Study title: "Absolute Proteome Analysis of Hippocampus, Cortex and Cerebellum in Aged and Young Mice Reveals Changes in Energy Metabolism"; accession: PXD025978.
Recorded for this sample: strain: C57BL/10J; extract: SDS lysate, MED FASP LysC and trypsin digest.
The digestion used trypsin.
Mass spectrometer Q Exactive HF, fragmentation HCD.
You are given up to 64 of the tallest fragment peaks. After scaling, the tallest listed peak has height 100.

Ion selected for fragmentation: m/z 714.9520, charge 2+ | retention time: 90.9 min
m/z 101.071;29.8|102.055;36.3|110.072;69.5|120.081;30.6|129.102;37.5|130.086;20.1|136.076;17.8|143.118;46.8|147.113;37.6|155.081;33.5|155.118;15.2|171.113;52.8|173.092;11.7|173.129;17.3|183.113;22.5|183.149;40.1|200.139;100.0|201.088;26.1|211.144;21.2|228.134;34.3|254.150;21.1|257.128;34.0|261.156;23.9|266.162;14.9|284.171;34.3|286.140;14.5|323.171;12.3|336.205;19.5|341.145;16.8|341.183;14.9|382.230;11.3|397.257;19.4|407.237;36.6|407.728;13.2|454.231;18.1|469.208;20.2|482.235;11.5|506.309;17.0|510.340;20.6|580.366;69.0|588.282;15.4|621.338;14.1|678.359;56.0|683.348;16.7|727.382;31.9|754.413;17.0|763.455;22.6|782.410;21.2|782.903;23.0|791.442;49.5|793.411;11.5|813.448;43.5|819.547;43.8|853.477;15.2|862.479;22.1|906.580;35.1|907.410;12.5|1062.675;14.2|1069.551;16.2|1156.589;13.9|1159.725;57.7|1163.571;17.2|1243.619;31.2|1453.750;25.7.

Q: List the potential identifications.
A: GIVPGVSPLVLHIK
Reliability: very likely
Other possibilities: GIVPGVSPLVLIHK (long shot)

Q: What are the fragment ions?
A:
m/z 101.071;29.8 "unassigned"|102.055;36.3 "unassigned"|110.072;69.5 "immonium H"|120.081;30.6 "unassigned"|129.102;37.5 "y1-H2O"|130.086;20.1 "y1-NH3"|136.076;17.8 "unassigned"|143.118;46.8 "a2"|147.113;37.6 "y1"|155.081;33.5 "unassigned"|155.118;15.2 "unassigned"|171.113;52.8 "b2"|173.092;11.7 "unassigned"|173.129;17.3 "unassigned"|183.113;22.5 "unassigned"|183.149;40.1 "unassigned"|200.139;100.0 "unassigned"|201.088;26.1 "unassigned"|211.144;21.2 "unassigned"|228.134;34.3 "unassigned"|254.150;21.1 "VPG internal"|257.128;34.0 "unassigned"|261.156;23.9 "unassigned"|266.162;14.9 "unassigned"|284.171;34.3 "unassigned"|286.140;14.5 "unassigned"|323.171;12.3 "unassigned"|336.205;19.5 "unassigned"|341.145;16.8 "unassigned"|341.183;14.9 "PGVS internal"|382.230;11.3 "unassigned"|397.257;19.4 "y3"|407.237;36.6 "unassigned"|407.728;13.2 "unassigned"|454.231;18.1 "unassigned"|469.208;20.2 "unassigned"|482.235;11.5 "unassigned"|506.309;17.0 "unassigned"|510.340;20.6 "y4"|580.366;69.0 "y11++"|588.282;15.4 "unassigned"|621.338;14.1 "unassigned"|678.359;56.0 "unassigned"|683.348;16.7 "unassigned"|727.382;31.9 "unassigned"|754.413;17.0 "unassigned"|763.455;22.6 "unassigned"|782.410;21.2 "unassigned"|782.903;23.0 "unassigned"|791.442;49.5 "unassigned"|793.411;11.5 "unassigned"|813.448;43.5 "unassigned"|819.547;43.8 "y7"|853.477;15.2 "unassigned"|862.479;22.1 "unassigned"|906.580;35.1 "y8"|907.410;12.5 "unassigned"|1062.675;14.2 "y10"|1069.551;16.2 "unassigned"|1156.589;13.9 "unassigned"|1159.725;57.7 "y11"|1163.571;17.2 "unassigned"|1243.619;31.2 "unassigned"|1453.750;25.7 "unassigned".